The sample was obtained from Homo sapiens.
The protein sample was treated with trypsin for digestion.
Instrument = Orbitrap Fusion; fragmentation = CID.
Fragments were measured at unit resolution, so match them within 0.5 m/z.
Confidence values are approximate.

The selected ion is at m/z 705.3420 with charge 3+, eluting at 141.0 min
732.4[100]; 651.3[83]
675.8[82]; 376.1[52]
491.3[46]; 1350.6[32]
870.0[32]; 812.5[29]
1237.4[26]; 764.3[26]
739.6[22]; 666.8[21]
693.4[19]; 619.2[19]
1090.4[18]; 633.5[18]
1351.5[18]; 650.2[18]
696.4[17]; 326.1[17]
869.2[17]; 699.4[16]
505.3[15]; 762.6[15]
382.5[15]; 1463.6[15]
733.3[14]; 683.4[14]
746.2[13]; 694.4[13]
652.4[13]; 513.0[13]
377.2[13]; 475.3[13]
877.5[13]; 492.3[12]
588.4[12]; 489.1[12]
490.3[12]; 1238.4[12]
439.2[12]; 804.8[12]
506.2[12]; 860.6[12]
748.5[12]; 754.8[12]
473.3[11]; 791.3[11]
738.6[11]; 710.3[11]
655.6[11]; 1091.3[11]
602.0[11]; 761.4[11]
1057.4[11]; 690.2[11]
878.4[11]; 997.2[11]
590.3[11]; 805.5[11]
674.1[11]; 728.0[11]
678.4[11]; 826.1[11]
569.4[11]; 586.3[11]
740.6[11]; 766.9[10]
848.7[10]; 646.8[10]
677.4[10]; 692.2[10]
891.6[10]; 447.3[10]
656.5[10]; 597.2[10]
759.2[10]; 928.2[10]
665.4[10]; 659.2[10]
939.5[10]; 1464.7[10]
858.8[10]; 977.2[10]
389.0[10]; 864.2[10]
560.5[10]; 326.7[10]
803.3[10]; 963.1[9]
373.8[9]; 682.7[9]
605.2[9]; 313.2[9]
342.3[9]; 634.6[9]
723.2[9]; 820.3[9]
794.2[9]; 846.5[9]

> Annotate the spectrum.
376.1	y1
491.3	y2
651.3	y3
764.3	y4
877.5	y5
748.5	y11^2
977.2	b10
1090.4	b11
1237.4	b12
1350.6	b13
675.8	b13^2
1463.6	b14
732.4	b14^2
812.5	b15^2
870.0	b16^2
473.3	y2-H2O
659.2	b7-NH3
489.1	b10^2 or b5-NH3
619.2	b6 or b12^2
699.4	parent-H2O^3
377.2	y1 iso1
492.3	y2 iso1
652.4	y3 iso1
1091.3	b11 iso1
1238.4	b12 iso1
1351.5	b13 iso1
1464.7	b14 iso1

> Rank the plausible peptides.
NSGSC(+57.02)LGGDEIFLLC(+57.02)DK(+229.16)
Confidence: firm, 99%